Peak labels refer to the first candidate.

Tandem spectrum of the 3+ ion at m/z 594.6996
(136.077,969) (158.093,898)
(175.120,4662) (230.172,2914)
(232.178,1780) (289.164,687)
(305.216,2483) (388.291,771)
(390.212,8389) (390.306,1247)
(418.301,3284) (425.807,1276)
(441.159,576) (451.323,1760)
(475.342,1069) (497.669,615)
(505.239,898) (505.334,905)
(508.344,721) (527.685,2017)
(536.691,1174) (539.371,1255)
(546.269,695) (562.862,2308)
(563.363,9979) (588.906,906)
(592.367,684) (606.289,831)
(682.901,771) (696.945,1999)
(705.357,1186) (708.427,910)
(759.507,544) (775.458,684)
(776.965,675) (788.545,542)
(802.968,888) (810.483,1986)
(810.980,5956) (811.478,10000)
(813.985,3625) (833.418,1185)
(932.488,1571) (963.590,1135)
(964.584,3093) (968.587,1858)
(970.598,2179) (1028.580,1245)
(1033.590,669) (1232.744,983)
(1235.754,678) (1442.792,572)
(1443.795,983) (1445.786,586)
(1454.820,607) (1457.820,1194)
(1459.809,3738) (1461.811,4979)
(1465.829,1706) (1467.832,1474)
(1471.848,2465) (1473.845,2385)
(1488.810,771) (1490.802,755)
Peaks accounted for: 175.120 y1 | 289.164 y2 | 390.212 y3 | 505.239 y4 | 606.289 y5 | 705.357 y6 | 833.418 y7 | 932.488 y8 | 682.901 y9^2 | 418.301 b1 | 425.807 b2^2 | 475.342 b3^2 | 539.371 b4^2 | 588.906 b5^2 | 696.945 b7^2 | 158.093 y1-17 | 390.306 a1 | 759.507 internal K(tmtpro)VQV | 305.216 whole tag
ID: (tmtpro)-LK(tmtpro)VQVTDTNR (prob. 0.99)
PTMs: a TMTpro tag on the N-terminus and a TMTpro tag on K2
Calculated mass: 1781.0656 Da
Mass error: +6.4 ppm
Intensity explained: 29%
Backbone bonds with an ion: 9 of 9
Protein's organism: Mus musculus
Measured neutral mass: 1781.077 Da
Order taken from the database: none

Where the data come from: Derived from Mus musculus. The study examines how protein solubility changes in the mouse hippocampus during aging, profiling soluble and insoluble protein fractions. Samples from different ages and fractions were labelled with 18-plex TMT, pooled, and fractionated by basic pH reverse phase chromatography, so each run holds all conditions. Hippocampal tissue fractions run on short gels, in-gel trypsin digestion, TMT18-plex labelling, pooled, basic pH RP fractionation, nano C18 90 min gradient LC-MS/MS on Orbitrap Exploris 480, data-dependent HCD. Experimental condition: run type: fraction series; material: hippocampus; fraction: 15. Proteolysis was carried out with trypsin. The instrument was Orbitrap Exploris 480, and the fragmentation method was HCD.